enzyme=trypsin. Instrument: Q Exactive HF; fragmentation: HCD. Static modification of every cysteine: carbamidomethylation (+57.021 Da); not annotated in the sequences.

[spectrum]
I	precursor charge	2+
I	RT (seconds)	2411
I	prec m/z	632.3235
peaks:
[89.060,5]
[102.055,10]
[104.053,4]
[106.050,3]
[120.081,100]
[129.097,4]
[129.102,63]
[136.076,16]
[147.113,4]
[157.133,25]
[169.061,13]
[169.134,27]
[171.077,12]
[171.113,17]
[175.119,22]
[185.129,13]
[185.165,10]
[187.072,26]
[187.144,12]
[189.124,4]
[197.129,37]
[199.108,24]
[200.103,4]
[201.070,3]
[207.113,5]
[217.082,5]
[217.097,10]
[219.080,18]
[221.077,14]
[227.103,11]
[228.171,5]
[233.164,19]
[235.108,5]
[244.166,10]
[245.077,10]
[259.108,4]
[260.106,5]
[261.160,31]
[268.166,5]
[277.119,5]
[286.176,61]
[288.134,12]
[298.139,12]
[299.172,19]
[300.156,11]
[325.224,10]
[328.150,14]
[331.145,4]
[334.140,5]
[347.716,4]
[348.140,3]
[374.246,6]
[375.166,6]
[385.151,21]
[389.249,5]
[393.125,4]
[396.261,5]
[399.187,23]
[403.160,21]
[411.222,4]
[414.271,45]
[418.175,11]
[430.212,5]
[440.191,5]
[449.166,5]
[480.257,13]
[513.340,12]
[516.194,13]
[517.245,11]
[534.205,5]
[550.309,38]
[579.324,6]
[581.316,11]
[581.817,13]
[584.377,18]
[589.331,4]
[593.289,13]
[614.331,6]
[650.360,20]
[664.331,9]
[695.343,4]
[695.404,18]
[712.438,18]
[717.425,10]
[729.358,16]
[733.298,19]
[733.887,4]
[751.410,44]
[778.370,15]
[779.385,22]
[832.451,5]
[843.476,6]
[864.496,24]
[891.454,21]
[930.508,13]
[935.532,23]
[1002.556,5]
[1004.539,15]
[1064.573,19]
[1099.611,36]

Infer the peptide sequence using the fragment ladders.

Neutral mass 1262.632 Da (precursor m/z 632.3235, 2+).

y series | from C-terminus | start H2O + H+ (19.018):
y2 189.124: +170.106 = tentatively A + V, or G + L/I, order unknown
y3 286.176: +97.052 = P
y4 414.271: +128.095 = K
y5 513.340: +99.069 = V
y6 584.377: +71.037 = A
y7 712.438: +128.061 = Q
y8 843.476: +131.038 = M
y9 930.508: +87.032 = S
The last y ion falls 333.13 short of MH+, which corresponds to tentatively F + W, or M(+15.99) + W, order unknown

b ladder as read from the N-terminus, with a proton (1.007) as the base:
b? 187.072: +186.065 = tentatively W, or A + D, or E + G, order unknown
b? 334.140: +147.068 = F

The steps fix {186.065}FSMQAVKP{170.106}, where a mass stands for residues that they leave open.

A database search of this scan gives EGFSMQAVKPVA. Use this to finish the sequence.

EG weighs 186.064, for the gap of 186.065.
VA weighs 170.106, for the gap of 170.106.
Total: 1262.633 Da calculated, 1262.632 Da from the precursor.

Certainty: confident
Peaks accounted for: 120.081 is immonium F, 286.176 is y3, 414.271 is y4, 187.072 is b2, 403.160 is b4-18, 299.172 is int QAV, 733.298 is b7-18, 712.438 is y7, 584.377 is y6, 695.404 is y7-17, 171.113 is y2-18, 930.508 is y9, 169.061 is b2-18, 513.340 is y5, 418.175 is int SMQA, 102.055 is a1, 325.224 is int VKP, 843.476 is y8, 334.140 is b3, 430.212 is int MQAV, 268.166 is y3-18, 534.205 is b5-18, 396.261 is y4-18, 104.053 is immonium M, 331.145 is int MQA, 189.124 is y2